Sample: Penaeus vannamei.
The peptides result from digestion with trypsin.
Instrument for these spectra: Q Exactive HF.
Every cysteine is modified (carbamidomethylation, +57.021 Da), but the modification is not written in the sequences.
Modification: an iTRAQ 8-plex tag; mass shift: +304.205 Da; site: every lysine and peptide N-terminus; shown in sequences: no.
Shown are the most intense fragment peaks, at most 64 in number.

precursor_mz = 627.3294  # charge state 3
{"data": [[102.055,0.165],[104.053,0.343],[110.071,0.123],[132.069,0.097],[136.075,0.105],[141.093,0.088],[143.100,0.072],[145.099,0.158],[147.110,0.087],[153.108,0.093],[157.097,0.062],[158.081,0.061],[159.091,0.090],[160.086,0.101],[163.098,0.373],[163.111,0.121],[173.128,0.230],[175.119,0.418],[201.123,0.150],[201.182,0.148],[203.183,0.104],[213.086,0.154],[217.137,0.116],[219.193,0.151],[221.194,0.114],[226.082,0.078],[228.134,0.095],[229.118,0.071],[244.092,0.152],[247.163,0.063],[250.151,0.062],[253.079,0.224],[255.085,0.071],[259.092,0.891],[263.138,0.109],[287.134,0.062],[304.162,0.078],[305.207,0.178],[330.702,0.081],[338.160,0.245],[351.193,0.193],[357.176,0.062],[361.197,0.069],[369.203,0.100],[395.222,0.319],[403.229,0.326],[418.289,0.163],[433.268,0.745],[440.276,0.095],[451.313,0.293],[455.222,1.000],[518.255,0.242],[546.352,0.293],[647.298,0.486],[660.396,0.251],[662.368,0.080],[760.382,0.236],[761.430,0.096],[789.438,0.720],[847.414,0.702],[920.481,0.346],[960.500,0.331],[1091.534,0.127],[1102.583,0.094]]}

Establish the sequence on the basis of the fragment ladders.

The precursor ion at m/z 627.3294 carries charge 3+, so its neutral mass is 1878.966 Da.

y series, C-terminal end first, starting from the mass of water plus a proton (19.018):
y1 175.119: +156.101 = R
y2 304.162: +129.043 = E
y3 403.229: +99.067 = V
y4 518.255: +115.026 = D
y5 647.298: +129.043 = E
y6 760.382: +113.084 = L/I
y7 847.414: +87.032 = S
y8 960.500: +113.086 = L/I
y9 1091.534: +131.034 = M
From the final y ion to the full peptide (MH+): 788.44 = an unresolved gap

b ladder, starting at 1.007 for a proton, read from the N-terminus:
b1 433.268: +432.261 = Q with the terminal +304.21
b2 546.352: +113.084 = L/I
b3 660.396: +114.044 = N
b4 789.438: +129.042 = E
b5 920.481: +131.043 = M

The spectrum is assigned to QINEMLSIEDVER, calculated mass 1878.966 Da. Note that the steps do not separate L from I.

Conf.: 99%
Annotation: 433.268 (b1), 789.438 (b4), 847.414 (y7), 647.298 (y5), 175.119 (y1), 920.481 (b5), 104.053 (imm(M)), 960.500 (y8), 403.229 (y3), 546.352 (b2), 660.396 (b3), 518.255 (y4), 760.382 (y6), 173.128 (int(LS-CO)), 102.055 (imm(E)), 244.092 (int(NE)), 201.123 (int(LS)), 1091.534 (y9), 228.134 (int(IN)), 1102.583 (b7-H2O), 226.082 (int(NE-H2O)), 304.162 (y2), 229.118 (int(VE)), 357.176 (int(INE)), 287.134 (y2-NH3)